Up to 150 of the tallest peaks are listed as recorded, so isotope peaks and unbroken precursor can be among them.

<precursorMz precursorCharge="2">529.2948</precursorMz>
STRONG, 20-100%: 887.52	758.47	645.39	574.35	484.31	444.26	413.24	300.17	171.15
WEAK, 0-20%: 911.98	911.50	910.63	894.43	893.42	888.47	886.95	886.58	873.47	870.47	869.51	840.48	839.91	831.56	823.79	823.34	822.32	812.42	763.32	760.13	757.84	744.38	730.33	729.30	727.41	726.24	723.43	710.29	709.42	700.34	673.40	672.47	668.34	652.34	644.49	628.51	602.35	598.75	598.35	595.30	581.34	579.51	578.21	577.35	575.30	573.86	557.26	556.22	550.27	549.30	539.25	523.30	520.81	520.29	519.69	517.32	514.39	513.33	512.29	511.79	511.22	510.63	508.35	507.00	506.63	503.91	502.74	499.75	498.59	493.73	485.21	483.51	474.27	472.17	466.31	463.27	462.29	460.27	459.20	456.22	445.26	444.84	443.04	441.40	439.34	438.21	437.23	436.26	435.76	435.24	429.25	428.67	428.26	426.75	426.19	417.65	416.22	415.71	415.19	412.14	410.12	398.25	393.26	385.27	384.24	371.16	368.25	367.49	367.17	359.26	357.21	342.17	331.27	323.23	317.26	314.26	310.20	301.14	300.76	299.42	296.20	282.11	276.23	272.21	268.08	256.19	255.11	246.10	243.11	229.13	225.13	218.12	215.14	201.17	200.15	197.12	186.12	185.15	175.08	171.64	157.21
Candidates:
1) AVELANELAK, probability 0.99
Mods: none | Molecular formula: C46H80N12O16 | Backbone bonds with an ion: 9 of 9 | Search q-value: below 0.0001 | Order not shown by the fragments: none
Fragment matches:
ion	m/z
y8	887.52
y6	645.39
y7	758.47
y5	574.35
y8^2	444.26
b4	413.24
b3	300.17
b2	171.15
b5	484.31
precursor-18^2	520.29
b9	911.50
y8-18^2	435.24
b8	840.48
y2	218.12
y4	460.27
a4	385.27
y3	331.27
b9-17	894.43
y9^2	493.73
b6	598.35
b7	727.41
y8 iso1	888.47
y8-18	869.51
y5 iso1	575.30
y8-18 iso1	870.47
b5 iso1	485.21

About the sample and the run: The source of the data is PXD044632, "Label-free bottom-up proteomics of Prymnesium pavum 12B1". Sample: Prymnesium parvum. enzyme=trypsin. Fragmentation was carried out by CID, with Orbitrap Fusion as the instrument. Fragment masses are of low resolution, good to about 0.5 m/z.